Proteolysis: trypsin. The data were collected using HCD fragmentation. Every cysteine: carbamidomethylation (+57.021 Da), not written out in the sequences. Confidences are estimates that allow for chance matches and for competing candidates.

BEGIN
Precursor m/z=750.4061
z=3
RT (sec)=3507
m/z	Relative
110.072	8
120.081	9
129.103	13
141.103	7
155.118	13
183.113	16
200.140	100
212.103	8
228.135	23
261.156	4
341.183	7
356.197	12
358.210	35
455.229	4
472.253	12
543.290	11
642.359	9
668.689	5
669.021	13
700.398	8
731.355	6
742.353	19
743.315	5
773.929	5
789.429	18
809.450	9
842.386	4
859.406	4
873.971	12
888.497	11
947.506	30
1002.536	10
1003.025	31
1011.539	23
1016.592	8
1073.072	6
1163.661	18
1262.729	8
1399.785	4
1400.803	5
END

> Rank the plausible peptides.
NIQFEAFHVFKVFVANPNK - 99%

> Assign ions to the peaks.
110.072 imm. H | 120.081 imm. F | 129.103 y1-H2O | 200.140 a2 | 212.103 internal-NP | 228.135 b2 | 261.156 y2 | 341.183 y3-NH3 | 356.197 b3 | 358.210 y3 | 455.229 y4-NH3 | 472.253 y4 | 543.290 y5 | 642.359 y6 | 700.398 y12++ | 773.929 y13++ | 789.429 y7 | 809.450 y14++ | 873.971 y15++ | 888.497 y8 | 947.506 y16++ | 1002.536 y17-H2O++ | 1003.025 y17-NH3++ | 1011.539 y17++ | 1016.592 y9 | 1163.661 y10 | 1262.729 y11 | 1399.785 y12